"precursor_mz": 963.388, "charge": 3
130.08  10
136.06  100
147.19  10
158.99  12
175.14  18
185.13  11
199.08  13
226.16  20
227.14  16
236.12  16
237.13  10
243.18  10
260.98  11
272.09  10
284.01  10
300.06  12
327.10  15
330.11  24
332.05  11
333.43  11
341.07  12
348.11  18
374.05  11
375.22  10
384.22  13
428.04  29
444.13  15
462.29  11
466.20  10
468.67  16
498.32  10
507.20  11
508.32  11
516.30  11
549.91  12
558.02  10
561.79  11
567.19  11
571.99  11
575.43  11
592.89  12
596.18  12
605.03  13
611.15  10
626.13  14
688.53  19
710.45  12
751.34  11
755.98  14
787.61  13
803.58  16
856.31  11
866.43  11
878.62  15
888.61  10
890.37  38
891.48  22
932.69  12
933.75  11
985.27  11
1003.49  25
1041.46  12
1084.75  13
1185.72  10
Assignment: SS[Phospho]S[Phospho]PSDSDTSGFSSGSDHLSDLISSLR
Probability correct: 25%
Not ruled out: S[Phospho]SS[Phospho]PSDSDTSGFSSGSDHLSDLISSLR (15%); SSS[Phospho]PS[Phospho]DSDTSGFSSGSDHLSDLISSLR (15%); S[Phospho]S[Phospho]SPSDSDTSGFSSGSDHLSDLISSLR (10%)
Positional isomers that this scan does not fully resolve.
Precursor neutral mass: 2887.142 Da
Annotation, taking the likeliest candidate: y8 at 890.37; y9 at 1003.49; y8 M+1 at 891.48; y6 at 688.53; y1 at 175.14; y7 at 803.58; y15++ at 787.61; y21++ at 1084.75; y20++ at 1041.46; y4 at 462.29; y5 at 575.43; y23++ at 1185.72

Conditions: The origin of the sample is Mus musculus. Which instrument? Orbitrap Fusion Lumos. Low-resolution MS/MS; allow 0.5 m/z on fragment masses.